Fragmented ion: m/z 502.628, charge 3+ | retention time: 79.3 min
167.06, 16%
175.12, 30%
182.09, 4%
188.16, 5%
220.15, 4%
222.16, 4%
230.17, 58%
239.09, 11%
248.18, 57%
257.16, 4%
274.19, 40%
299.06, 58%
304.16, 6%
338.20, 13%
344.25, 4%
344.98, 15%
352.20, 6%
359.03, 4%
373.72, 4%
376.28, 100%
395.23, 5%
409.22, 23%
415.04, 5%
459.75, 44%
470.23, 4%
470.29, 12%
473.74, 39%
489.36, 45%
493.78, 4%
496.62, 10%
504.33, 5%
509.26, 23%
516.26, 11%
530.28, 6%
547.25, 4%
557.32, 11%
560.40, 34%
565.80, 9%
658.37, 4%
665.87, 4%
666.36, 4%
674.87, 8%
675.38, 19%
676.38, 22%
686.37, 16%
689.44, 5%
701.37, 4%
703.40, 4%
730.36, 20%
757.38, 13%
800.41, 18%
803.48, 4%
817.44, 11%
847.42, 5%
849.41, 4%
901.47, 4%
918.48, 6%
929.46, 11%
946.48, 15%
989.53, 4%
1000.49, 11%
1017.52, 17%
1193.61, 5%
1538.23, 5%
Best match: (+229.16)-RTSENEAIK(+229.16)
How sure: almost certain
Other candidates: none
Chemical formula: C58[13C]8H114N16[15N]2O21
Explained intensity: 50%
Bonds covered: 5 of 8
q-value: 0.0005
Protein's organism: Homo sapiens
Peak annotations:
167.06, 16% [?]
175.12, 30% [?]
182.09, 4% [?]
188.16, 5% [?]
220.15, 4% [?]
222.16, 4% [?]
230.17, 58% [whole tag]
239.09, 11% [?]
248.18, 57% [?]
257.16, 4% [?]
274.19, 40% [?]
299.06, 58% [?]
304.16, 6% [?]
338.20, 13% [?]
344.25, 4% [?]
344.98, 15% [?]
352.20, 6% [b4++]
359.03, 4% [?]
373.72, 4% [?]
376.28, 100% [y1]
395.23, 5% [?]
409.22, 23% [b5++]
415.04, 5% [?]
459.75, 44% [?]
470.23, 4% [?]
470.29, 12% [b2-NH3]
473.74, 39% [b6++]
489.36, 45% [y2]
493.78, 4% [?]
496.62, 10% [parent-H2O+++]
504.33, 5% [?]
509.26, 23% [b7++]
516.26, 11% [?]
530.28, 6% [?]
547.25, 4% [?]
557.32, 11% [b3-NH3]
560.40, 34% [y3]
565.80, 9% [b8++]
658.37, 4% [?]
665.87, 4% [?]
666.36, 4% [?]
674.87, 8% [?]
675.38, 19% [?]
676.38, 22% [?]
686.37, 16% [b4-NH3]
689.44, 5% [y4]
701.37, 4% [?]
703.40, 4% [b4]
730.36, 20% [?]
757.38, 13% [?]
800.41, 18% [b5-NH3]
803.48, 4% [y5]
817.44, 11% [b5]
847.42, 5% [?]
849.41, 4% [?]
901.47, 4% [?]
918.48, 6% [a6]
929.46, 11% [b6-NH3]
946.48, 15% [b6]
989.53, 4% [?]
1000.49, 11% [b7-NH3]
1017.52, 17% [b7]
1193.61, 5% [?]
1538.23, 5% [?]

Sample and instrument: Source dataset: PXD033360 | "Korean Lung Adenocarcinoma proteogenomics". Sampled organism(s): Homo sapiens. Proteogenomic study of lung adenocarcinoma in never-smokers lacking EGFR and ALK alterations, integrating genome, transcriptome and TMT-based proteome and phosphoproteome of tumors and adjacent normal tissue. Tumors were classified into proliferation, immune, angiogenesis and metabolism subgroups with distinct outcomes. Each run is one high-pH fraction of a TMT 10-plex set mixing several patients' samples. The sample: material: lung tissue; clinical group: never-smoker lung adenocarcinoma without EGFR or ALK alteration; extract: tryptic peptides, high-pH reversed-phase fraction, global proteome; fraction: 7. Enzyme: trypsin. Spectra were acquired by HCD fragmentation; the instrument was Q Exactive.